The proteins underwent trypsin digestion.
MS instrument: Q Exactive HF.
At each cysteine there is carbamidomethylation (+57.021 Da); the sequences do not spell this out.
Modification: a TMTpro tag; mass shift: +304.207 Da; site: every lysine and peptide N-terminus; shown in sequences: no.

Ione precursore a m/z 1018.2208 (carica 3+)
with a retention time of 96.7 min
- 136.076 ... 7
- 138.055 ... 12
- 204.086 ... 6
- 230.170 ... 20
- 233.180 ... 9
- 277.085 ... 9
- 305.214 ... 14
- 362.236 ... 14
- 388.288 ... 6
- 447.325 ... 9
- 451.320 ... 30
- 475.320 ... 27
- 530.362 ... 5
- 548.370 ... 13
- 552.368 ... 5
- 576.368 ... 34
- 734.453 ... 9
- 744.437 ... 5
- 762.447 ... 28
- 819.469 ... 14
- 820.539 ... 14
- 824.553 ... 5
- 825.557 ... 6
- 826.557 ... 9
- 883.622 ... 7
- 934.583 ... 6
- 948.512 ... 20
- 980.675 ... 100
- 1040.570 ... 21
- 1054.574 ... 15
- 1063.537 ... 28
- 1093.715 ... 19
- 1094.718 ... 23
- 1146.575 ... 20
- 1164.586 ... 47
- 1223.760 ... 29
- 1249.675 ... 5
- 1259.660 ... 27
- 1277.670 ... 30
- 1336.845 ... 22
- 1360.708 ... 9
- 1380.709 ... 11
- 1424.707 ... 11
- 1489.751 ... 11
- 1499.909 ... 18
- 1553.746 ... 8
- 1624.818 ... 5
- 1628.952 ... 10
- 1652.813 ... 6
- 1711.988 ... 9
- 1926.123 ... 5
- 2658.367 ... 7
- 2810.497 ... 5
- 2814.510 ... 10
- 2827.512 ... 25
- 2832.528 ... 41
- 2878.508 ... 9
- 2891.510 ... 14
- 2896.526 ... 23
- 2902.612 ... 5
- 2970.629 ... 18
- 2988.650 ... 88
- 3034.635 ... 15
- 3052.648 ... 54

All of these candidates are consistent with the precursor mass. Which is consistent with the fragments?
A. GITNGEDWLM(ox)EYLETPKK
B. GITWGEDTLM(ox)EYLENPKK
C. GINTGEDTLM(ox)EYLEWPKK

B - GITWGEDTLM(ox)EYLENPKK. How many b and y ions match? 6 for A, 19 for B and 5 for C.

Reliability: very strong
What each peak is: 136.08 immonium Y | 277.09 internal-M(ox)E | 305.21 intact tag | 362.24 b1+ | 447.33 a2+ | 451.32 y1+ | 475.32 b2+ | 530.36 internal-PK | 548.37 a3+ | 576.37 b3+ | 734.45 a4+ | 744.44 b4-H2O+ | 762.45 b4+ | 819.47 b5+ | 883.62 y2+ | 948.51 b6+ | 980.68 y3+ | 1063.54 b7+ | 1094.72 y4+ | 1146.58 b8-H2O+ | 1164.59 b8+ | 1223.76 y5+ | 1249.68 a9+ | 1259.66 b9-H2O+ | 1277.67 b9+ | 1336.85 y6+ | 1360.71 b10-CH4SO+ | 1424.71 b10+ | 1489.75 b11-CH4SO+ | 1499.91 y7+ | 1553.75 b11+ | 1628.95 y8+ | 1652.81 b12-CH4SO+ | 1711.99 y9-CH4SO+ | 1926.12 y11-CH4SO+ | 3052.65 p+